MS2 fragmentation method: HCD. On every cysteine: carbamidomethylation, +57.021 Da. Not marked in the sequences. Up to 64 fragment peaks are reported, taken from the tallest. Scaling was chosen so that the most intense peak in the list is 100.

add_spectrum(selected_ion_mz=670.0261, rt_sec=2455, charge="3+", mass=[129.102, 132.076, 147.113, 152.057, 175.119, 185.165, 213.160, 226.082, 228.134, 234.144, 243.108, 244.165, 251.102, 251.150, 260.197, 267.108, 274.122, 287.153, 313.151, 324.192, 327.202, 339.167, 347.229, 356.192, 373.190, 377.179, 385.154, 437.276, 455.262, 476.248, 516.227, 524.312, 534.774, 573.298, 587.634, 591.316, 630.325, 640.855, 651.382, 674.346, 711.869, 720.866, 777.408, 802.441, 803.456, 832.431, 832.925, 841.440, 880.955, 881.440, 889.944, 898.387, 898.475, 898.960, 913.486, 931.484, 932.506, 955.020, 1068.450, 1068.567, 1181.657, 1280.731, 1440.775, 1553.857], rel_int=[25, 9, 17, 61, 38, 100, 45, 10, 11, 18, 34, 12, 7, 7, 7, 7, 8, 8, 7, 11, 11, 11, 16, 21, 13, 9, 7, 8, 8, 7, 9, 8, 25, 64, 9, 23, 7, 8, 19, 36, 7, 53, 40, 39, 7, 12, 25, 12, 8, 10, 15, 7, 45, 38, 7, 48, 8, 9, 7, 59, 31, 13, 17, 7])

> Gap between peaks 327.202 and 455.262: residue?
Spacing 128.060 -> glutamine (Q), residue mass 128.059.

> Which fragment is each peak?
[(175.119, "y1"), (377.179, "y3"), (476.248, "y4"), (573.298, "y5"), (287.153, "y5^2+"), (674.346, "y6"), (802.441, "y7"), (931.484, "y8"), (534.774, "y9^2+"), (591.316, "y10^2+"), (640.855, "y11^2+"), (720.866, "y12^2+"), (777.408, "y13^2+"), (841.440, "y14^2+"), (213.160, "b2"), (327.202, "b3"), (455.262, "b4"), (832.431, "y14-H2O^2+"), (832.925, "y14-NH3^2+"), (889.944, "y15-NH3^2+"), (185.165, "a2"), (228.134, "internal LN"), (243.108, "internal NQ"), (251.150, "internal LH"), (267.108, "internal HE"), (274.122, "internal LC"), (356.192, "internal LNQ"), (373.190, "internal LCV"), (516.227, "internal NQLC")]

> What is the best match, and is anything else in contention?
VLNQLCVLHEKTPVSDR
Estimated probability: 0.99

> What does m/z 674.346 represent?
At m/z 674.346 the ion is y6, which denotes the last 6 residues (TPVSDR), charge 1+.

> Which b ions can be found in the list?
b2, b3 and b4.